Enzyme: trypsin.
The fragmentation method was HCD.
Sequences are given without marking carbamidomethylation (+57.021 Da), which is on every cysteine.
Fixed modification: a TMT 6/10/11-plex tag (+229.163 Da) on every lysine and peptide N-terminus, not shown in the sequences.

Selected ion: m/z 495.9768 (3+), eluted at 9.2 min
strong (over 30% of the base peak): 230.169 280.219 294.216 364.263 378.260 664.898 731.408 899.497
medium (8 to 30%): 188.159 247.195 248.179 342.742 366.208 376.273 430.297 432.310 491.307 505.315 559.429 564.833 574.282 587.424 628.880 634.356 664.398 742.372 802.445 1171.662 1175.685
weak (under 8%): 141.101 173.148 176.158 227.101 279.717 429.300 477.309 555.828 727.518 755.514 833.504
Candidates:
* KPAPEEK (99%)
PTMs: only the fixed ones
Formula: C59[13C]12H119N12[15N]3O18
Precursor mass error: -5.7 ppm
Explained intensity: 57%
Bond coverage: 6 of 6
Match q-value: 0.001
Measured neutral mass: 1484.909 Da
Labelled peaks: 227.101 = internal PE, 230.169 = tag ion, 294.216 = b1 2+, 342.742 = b2 2+, 366.208 = y4 2+, 376.273 = y1, 378.260 = b3 2+, 491.307 = b5 2+, 505.315 = y2, 555.828 = b6 2+, 559.429 = a1, 587.424 = b1, 634.356 = y3, 727.518 = a3, 731.408 = y4, 755.514 = b3, 802.445 = y5, 899.497 = y6